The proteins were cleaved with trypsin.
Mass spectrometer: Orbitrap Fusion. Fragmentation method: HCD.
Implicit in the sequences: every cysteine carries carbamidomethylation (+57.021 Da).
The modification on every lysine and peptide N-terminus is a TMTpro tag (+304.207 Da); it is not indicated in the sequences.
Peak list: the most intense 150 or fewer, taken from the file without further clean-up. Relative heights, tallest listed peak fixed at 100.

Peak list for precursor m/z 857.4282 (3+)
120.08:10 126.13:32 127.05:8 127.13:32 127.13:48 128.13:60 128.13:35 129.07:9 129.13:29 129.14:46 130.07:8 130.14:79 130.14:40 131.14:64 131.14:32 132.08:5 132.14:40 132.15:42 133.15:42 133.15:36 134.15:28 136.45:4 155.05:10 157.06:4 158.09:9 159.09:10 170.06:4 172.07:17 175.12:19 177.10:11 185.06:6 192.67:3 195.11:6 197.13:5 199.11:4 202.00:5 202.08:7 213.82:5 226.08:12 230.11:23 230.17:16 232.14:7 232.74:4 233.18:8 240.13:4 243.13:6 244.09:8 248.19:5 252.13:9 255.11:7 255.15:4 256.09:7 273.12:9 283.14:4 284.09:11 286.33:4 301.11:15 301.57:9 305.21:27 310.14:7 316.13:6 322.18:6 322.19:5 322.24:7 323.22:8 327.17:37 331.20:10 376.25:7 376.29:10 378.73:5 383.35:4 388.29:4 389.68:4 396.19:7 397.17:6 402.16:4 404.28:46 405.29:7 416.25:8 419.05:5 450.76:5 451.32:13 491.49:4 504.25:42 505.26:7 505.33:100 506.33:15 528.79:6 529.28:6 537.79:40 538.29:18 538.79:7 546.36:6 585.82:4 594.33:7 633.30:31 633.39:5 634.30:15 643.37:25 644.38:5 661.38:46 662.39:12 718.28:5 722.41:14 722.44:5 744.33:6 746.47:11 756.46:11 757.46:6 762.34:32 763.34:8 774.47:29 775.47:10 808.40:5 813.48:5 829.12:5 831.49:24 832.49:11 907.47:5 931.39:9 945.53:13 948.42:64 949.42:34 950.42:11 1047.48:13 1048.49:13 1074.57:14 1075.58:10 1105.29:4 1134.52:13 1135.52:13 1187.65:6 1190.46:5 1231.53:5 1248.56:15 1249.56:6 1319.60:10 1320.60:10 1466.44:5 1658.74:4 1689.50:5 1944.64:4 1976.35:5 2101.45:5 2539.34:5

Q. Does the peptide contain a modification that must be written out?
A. Yep: oxidation on M2.

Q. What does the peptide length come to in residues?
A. Number of residues: 21.

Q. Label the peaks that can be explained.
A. y1 at 175.12 | y2 at 232.14 | y5 at 504.25 | y6 at 633.30 | y7 at 762.34 | y8 at 948.42 | y9 at 1047.48 | y10 at 1134.52 | y11 at 1248.56 | y12 at 1319.60 | b1 at 404.28 | y1-17 at 158.09 | y7-18 at 744.33 | y8-17 at 931.39 | y11-17 at 1231.53 | y15-17 at 1658.74 | b4-64 at 661.38 | b5-64 at 774.47 | b6-64 at 831.49 | b7-64 at 945.53 | b8-64 at 1074.57 | a1 at 376.29 | internal ANS-18 at 255.11 | internal ANS at 273.12 | internal GNE at 301.11 | internal EGSQ at 402.16 | immonium W at 159.09 | cleaved tag at 305.21 | tag reporter at 126.13 | tag reporter at 127.13 | tag reporter at 127.13 | tag reporter at 128.13 | tag reporter at 128.13 | tag reporter at 129.13 | tag reporter at 129.14 | tag reporter at 130.14 | tag reporter at 130.14 | tag reporter at 131.14 | tag reporter at 131.14 | tag reporter at 132.14 | tag reporter at 132.15 | tag reporter at 133.15 | tag reporter at 133.15 | tag reporter at 134.15 | b1 13C at 405.29 | y5 13C at 505.26 | y6 13C at 634.30 | b4-64 13C at 662.39 | y7 13C at 763.34 | b5-64 13C at 775.47 | b6-64 13C at 832.49 | y8 13C at 949.42 | y8 13C2 at 950.42 | y9 13C at 1048.49 | b8-64 13C at 1075.58 | y10 13C at 1135.52 | y11 13C at 1249.56 | y12 13C at 1320.60

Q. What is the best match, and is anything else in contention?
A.
1) VM(ox)SSIGNELANSVWEEGSQGR - high

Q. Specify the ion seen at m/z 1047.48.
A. The ion at m/z 1047.48 is y9, corresponding to the last 9 residues (VWEEGSQGR), charge 1+.

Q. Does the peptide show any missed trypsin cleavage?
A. Missed sites: 0.